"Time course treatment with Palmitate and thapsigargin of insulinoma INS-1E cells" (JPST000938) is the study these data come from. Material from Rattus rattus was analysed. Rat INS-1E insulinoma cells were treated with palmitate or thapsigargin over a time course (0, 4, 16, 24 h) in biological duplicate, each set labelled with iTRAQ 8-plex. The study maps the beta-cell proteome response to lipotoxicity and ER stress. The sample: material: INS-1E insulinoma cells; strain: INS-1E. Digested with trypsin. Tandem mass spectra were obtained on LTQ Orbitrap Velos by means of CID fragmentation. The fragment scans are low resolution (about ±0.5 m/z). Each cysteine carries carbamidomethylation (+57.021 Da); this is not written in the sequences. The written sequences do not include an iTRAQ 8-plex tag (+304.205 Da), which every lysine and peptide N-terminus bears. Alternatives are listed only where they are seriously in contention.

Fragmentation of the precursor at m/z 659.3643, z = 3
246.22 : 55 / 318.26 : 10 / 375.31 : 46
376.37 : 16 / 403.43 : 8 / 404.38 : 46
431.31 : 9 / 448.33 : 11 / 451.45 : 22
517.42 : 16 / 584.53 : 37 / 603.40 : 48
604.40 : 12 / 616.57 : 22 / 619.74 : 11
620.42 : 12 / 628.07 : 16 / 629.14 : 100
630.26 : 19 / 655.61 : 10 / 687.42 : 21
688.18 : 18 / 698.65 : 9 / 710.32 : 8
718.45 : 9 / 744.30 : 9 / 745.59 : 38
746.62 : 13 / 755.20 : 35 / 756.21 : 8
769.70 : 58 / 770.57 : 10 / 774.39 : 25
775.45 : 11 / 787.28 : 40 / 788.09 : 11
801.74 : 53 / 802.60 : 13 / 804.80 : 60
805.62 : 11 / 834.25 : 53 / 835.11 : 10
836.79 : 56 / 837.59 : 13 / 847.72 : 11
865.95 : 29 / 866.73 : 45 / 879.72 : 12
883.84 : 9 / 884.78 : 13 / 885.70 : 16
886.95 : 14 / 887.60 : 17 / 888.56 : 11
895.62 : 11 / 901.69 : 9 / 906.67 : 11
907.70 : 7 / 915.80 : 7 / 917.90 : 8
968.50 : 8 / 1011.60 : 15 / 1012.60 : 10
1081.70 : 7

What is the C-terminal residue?
R, arginine.

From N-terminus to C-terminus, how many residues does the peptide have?
14 residues long.

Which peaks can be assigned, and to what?
246.22	y2 +AR
375.31	y3 +E
603.40	y5 +LD
718.45	y6 +D
616.57	y10^2+
787.28	y13^2+ +LLD
404.38	b1 +V
517.42	b2 +L
745.59	b4 +LD
451.45	b5^2+ +R
687.42	b9^2+
744.30	b10^2+ +L
801.74	b11^2+ +D
865.95	b12^2+ +E
901.69	b5 or b13^2+
604.40	y5 isotope
746.62	b4 isotope

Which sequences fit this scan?
VLLDRPLM[Oxidation]DLDEAR
Estimated confidence: confident, 99%

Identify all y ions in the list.
y2, y3, y5, y6, y10 and y13.

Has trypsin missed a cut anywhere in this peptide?
None.

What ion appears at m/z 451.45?
At m/z 451.45: b5^2+, corresponding to the first 5 residues (VLLDR), charge 2+.

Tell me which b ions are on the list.
b1, b2, b4, b5, b9, b10, b11 and b12.